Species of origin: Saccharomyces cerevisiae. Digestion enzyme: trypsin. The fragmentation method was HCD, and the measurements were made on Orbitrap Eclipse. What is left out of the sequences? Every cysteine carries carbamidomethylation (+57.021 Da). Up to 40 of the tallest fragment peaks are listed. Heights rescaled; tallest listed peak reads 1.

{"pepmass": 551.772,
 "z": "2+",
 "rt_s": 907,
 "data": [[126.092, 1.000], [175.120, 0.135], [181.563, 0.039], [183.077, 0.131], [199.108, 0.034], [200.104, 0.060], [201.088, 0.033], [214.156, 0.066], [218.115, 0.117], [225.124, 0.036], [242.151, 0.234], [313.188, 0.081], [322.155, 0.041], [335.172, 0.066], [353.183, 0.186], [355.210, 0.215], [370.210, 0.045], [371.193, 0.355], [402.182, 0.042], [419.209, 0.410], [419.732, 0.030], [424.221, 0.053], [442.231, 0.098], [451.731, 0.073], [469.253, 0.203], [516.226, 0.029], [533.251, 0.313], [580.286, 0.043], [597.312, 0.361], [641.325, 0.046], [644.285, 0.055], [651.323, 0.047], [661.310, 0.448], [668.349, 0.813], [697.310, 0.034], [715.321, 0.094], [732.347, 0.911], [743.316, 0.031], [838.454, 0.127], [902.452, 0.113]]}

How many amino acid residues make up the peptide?
Number of residues: 9.

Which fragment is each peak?
126.092 -> Imm-K(ac)-NH3, 732.347 -> y6, 668.349 -> y6-CH4SO, 661.310 -> y5, 419.209 -> y3, 597.312 -> y5-CH4SO, 371.193 -> b3, 533.251 -> y4, 242.151 -> internal-AK(ac), 355.210 -> y3-CH4SO, 469.253 -> y4-CH4SO, 353.183 -> b3-H2O, 175.120 -> y1, 183.077 -> b2-H2O, 838.454 -> y7-CH4SO, 902.452 -> y7, 442.231 -> b4, 715.321 -> y6-NH3, 313.188 -> internal-AK(ac)A, 451.731 -> y7++, 214.156 -> internal-AK(ac)-CO, 200.104 -> internal-AQ, 644.285 -> y5-NH3, 424.221 -> b4-H2O, 370.210 -> internal-K(ac)AQ, 402.182 -> y3-NH3, 322.155 -> y2, 201.088 -> b2, 419.732 -> y7-CH4SO++, 516.226 -> y4-NH3

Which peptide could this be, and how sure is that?
1. (ac)-SAK(ac)AQNPM(ox)R (99%)

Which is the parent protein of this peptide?
Large ribosomal subunit protein uL5A (RPL11A, P0C0W9), residues 2 to 10.